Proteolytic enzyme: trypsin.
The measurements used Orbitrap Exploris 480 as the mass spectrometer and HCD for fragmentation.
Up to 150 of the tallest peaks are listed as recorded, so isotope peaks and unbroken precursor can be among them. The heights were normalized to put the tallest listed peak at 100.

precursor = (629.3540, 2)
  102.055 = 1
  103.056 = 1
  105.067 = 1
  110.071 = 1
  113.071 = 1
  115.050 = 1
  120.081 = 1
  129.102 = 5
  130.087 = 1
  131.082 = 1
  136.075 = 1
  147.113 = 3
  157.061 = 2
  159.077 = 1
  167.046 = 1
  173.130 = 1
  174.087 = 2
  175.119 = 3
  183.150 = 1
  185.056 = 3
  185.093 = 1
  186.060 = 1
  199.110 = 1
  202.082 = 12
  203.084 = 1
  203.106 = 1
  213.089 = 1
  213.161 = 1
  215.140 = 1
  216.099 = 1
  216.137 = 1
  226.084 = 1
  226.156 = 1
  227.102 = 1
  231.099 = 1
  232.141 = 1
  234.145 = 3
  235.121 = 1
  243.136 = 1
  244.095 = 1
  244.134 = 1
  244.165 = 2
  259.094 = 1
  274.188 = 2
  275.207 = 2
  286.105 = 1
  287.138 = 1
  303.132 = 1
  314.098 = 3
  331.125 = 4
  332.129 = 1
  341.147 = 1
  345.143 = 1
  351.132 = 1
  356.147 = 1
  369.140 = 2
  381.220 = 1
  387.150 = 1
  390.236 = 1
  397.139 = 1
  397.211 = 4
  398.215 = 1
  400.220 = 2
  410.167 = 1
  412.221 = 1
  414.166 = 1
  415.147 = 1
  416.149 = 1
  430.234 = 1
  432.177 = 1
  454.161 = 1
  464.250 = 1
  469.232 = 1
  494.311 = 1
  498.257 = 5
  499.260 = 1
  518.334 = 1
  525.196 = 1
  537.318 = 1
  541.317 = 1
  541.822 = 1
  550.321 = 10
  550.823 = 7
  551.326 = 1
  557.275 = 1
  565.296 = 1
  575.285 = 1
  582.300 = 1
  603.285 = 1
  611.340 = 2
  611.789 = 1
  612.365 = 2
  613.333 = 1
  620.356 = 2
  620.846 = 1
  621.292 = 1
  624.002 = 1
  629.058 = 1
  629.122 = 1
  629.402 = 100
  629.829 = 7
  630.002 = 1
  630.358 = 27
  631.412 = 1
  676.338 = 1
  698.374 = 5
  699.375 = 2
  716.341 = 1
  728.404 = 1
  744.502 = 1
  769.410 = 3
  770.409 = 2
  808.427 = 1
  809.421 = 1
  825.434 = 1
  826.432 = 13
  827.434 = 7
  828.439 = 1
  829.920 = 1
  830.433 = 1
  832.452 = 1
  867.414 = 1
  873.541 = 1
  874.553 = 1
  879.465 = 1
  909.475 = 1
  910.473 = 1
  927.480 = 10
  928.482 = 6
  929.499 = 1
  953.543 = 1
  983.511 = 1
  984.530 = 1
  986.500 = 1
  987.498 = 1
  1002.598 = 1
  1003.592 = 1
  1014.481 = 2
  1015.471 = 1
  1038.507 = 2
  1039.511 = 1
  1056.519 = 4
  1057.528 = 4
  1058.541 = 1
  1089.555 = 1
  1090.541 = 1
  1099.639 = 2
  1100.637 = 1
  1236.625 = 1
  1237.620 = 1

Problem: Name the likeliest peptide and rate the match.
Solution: {"GTPEEIIKDKK": "90%"}

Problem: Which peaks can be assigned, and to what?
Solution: 102.06 immonium E, 129.10 y1-H2O, 130.09 y1-NH3, 131.08 a2, 147.11 y1, 159.08 b2, 275.21 y2, 390.24 y3, 518.33 y4, 541.32 y9-H2O++, 541.82 y9-H2O++ M+1, 550.32 y9++, 550.82 y9++ M+1, 551.33 y9++ M+2, 620.36 parent-H2O++, 620.85 parent-NH3++, 631.41 y5, 744.50 y6, 873.54 y7, 983.51 b9, 1002.60 y8, 1099.64 y9, 1100.64 y9 M+1
Looks chimeric with: SNETGASLTYSK [z=2] - 202.08 b2, 234.15 y2, 331.13 b3, 397.21 y3, 498.26 y4, 611.34 y5, 698.37 y6, 769.41 y7, 826.43 y8, 927.48 y9, 1056.52 y10